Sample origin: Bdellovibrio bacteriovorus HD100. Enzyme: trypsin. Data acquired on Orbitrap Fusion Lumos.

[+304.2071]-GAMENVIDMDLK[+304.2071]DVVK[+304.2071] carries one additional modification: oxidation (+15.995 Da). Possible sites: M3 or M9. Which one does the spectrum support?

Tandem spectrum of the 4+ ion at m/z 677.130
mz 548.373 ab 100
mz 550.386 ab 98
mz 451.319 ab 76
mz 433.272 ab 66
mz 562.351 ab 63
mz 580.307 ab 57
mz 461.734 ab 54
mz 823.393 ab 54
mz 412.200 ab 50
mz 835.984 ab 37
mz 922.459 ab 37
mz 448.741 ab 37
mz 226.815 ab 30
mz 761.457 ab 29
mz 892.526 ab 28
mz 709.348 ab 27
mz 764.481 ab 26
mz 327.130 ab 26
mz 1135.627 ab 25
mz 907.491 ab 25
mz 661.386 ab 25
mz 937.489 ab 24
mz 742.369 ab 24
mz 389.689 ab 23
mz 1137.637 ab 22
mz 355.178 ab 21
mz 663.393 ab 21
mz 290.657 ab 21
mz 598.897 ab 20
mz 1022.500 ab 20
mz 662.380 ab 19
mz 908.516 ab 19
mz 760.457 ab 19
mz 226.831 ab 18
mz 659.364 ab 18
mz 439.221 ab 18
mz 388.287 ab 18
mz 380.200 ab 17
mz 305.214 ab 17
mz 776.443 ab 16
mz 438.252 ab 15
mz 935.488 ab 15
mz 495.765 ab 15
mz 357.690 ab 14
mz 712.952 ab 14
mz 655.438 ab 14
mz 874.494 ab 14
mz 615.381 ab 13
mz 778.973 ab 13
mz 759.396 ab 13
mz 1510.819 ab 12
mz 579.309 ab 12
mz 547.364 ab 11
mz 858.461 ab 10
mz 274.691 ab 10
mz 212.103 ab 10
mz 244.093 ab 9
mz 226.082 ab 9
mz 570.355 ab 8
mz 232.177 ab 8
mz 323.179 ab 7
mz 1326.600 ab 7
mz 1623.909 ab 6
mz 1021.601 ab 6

When tested against b3 at 580.307, b5 at 823.393 and y9^2 at 835.984, the placement at M3 holds and the placement at M9 does not. Modification site M3, peptide [+304.2071]-GAM[+15.9949]ENVIDMDLK[+304.2071]DVVK[+304.2071].

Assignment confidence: 0.99
Explained peaks: intact tag (305.214) | b2 (433.272) | y1 (451.319) | y2 (550.386) | b3 (580.307) | y5^2 (598.897) | y6^2 (655.438) | b4 (709.348) | y7^2 (712.952) | b5-64 (759.396) | y4 (764.481) | internal DLK[+304.2071]D (776.443) | b5 (823.393) | y9^2 (835.984) | b6-64 (858.461) | y10^2 (892.526) | b6 (922.459)